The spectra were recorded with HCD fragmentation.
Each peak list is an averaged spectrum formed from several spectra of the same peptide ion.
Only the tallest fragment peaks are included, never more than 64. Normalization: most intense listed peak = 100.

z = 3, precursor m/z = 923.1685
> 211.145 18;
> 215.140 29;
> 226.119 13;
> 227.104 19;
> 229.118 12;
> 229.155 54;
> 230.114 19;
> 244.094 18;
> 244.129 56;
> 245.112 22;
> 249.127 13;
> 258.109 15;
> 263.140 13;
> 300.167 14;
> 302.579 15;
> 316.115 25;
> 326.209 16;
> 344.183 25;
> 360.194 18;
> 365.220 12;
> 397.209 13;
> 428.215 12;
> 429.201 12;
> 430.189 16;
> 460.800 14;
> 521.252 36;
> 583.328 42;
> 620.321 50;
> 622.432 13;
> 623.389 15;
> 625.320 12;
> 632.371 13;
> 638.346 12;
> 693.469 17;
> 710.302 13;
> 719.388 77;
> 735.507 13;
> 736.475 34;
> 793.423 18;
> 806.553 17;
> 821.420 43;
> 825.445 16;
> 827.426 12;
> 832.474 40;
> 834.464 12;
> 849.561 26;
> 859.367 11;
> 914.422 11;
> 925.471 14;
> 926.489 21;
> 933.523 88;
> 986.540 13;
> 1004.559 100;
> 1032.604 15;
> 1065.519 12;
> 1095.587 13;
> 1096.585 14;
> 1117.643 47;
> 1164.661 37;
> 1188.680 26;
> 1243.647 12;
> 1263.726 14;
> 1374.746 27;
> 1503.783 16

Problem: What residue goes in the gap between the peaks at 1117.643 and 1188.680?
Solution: Delta = 71.037; match: alanine (A) (residue mass 71.037).

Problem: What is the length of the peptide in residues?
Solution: Residue count: 26.

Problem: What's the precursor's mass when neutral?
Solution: Computed: 2766.484 Da. Method: (m/z − 1.00728) × 3.

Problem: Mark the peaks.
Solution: 521.25 (y4) | 620.32 (y5 +V) | 719.39 (y6 +V) | 360.19 (y6^2) | 832.47 (y7 +L) | 933.52 (y8 +T) | 1004.56 (y9 +A) | 1117.64 (y10 +L) | 1188.68 (y11 +A) | 1374.75 (y13 +GE) | 1503.78 (y14 +E) | 693.47 (b7) | 806.55 (b8 +I) | 583.33 (b11^2 +AED[Carboxy]) | 986.54 (y9-H2O) | 793.42 (y15-NH3^2) | 211.15 (internal PL) | 215.14 (internal TL) | 229.12 (internal VE) | 258.11 (internal GEA) | 316.12 (internal EGE)

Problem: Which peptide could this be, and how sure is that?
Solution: AGKPLLIIAED[Carboxy]VEGEALATLVVNTMR (almost certain)

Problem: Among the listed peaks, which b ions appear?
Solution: b7, b8 and b11.

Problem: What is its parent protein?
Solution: Chaperonin GroEL (groEL, P0A6F5), residues 243 to 268.